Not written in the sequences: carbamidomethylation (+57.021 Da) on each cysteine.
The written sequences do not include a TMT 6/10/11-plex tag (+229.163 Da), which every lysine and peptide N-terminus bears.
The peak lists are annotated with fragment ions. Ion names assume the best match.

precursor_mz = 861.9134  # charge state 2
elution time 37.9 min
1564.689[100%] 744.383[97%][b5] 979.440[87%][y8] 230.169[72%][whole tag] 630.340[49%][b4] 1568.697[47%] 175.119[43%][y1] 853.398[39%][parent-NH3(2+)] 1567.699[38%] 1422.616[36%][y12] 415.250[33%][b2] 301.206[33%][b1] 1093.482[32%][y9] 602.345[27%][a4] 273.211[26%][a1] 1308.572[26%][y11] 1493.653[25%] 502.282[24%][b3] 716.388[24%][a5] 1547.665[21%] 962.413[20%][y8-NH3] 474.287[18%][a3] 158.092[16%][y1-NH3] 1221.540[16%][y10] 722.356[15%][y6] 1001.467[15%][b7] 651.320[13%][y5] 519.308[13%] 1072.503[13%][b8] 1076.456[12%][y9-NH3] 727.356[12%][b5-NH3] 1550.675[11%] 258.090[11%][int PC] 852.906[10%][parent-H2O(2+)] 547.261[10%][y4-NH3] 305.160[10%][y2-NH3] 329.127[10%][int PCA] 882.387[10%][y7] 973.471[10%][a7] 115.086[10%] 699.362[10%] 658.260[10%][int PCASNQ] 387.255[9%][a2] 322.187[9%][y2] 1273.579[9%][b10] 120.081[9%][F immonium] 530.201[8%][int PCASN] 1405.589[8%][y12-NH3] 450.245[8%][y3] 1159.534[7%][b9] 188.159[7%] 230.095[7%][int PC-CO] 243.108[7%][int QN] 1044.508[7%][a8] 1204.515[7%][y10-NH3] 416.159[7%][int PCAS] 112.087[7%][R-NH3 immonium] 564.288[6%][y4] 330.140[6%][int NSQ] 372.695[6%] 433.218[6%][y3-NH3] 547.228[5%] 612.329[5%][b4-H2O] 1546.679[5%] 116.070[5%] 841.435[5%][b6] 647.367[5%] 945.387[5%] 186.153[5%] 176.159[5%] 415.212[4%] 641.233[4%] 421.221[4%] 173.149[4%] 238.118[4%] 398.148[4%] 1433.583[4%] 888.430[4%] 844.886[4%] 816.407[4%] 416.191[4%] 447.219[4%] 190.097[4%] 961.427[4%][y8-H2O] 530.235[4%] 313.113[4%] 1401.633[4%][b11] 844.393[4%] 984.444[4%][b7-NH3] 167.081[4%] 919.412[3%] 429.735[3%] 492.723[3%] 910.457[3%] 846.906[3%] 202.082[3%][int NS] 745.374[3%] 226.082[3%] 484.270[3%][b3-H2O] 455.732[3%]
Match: ANSQNPCASNQFR
Assignment confidence: very strong, 99%
PTMs: only the fixed ones | Elemental formula: C67[13C]4H112N23[15N]O24S | Calculated monoisotopic mass: 1721.8107 Da | Precursor error: +0.9 ppm | Intensity explained: 71% | Cleavages seen: 12 of 12 | Protein match: Terribly reduced optic lobes, isoform BD (trol, A0ACD4DAU3) | Taxon: Drosophila melanogaster

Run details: Biological source: Drosophila melanogaster. Conditions of this sample: material: embryos; time: 18-24 h after egg laying; extract: anti-HA immunoprecipitation; mixed conditions: BRWD3-HA IP and Oregon-R control IP, 3 replicates each. Protease for the digest: trypsin. Precursors were fragmented using HCD; instrument: Orbitrap Fusion.